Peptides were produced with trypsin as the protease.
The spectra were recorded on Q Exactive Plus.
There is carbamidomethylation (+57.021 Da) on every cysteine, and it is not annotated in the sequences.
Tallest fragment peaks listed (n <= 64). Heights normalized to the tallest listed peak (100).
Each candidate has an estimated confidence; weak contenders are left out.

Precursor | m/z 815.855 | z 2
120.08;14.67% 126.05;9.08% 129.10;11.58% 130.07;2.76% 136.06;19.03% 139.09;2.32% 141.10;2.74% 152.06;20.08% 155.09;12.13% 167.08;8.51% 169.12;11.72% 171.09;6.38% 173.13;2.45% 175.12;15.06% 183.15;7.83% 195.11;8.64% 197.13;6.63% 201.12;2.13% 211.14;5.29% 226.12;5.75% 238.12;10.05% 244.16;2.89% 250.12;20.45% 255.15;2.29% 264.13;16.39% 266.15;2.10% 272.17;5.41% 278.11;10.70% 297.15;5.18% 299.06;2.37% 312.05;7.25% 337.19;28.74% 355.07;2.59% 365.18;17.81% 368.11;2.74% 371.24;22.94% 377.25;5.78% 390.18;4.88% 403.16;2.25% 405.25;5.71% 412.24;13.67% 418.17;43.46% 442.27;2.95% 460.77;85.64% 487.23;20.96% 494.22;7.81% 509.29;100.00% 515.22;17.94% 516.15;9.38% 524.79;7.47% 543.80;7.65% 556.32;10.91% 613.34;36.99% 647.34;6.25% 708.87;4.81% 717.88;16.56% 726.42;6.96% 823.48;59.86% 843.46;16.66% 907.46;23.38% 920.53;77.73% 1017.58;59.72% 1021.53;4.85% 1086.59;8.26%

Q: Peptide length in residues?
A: Number of residues: 16.

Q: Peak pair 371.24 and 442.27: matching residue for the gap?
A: gap=71.03; residue=alanine (A); residue mass=71.04

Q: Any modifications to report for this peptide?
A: Yes, report cyclisation to pyroglutamate on the N-terminus, phosphorylation on S2 and phosphorylation on S5.

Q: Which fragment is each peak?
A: [(175.12, "y1+ +R"), (371.24, "y3+ +PV"), (442.27, "y4+ +A"), (556.32, "y6+ +GG"), (613.34, "y7+ +G"), (726.42, "y8+ +L"), (823.48, "y9+ +P"), (412.24, "y9++"), (920.53, "y10+ +P"), (460.77, "y10++"), (1017.58, "y11+ +P"), (509.29, "y11++"), (1086.59, "y12-H3PO4+"), (543.80, "y12-H3PO4++"), (278.11, "b3-H3PO4+"), (516.15, "b5-H3PO4+"), (183.15, "int. PL-CO"), (195.11, "int. PP"), (197.13, "int. PV"), (211.14, "int. PL"), (226.12, "int. GAP"), (405.25, "int. PPPL")]

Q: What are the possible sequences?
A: [Gln->pyro-Glu]-QS[Phospho]PAS[Phospho]PPPLGGGAPVR [almost certain, 98%]

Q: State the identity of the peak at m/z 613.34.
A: Ion y7+ is the peak at m/z 613.34: the last 7 residues (GGGAPVR), charge 1+.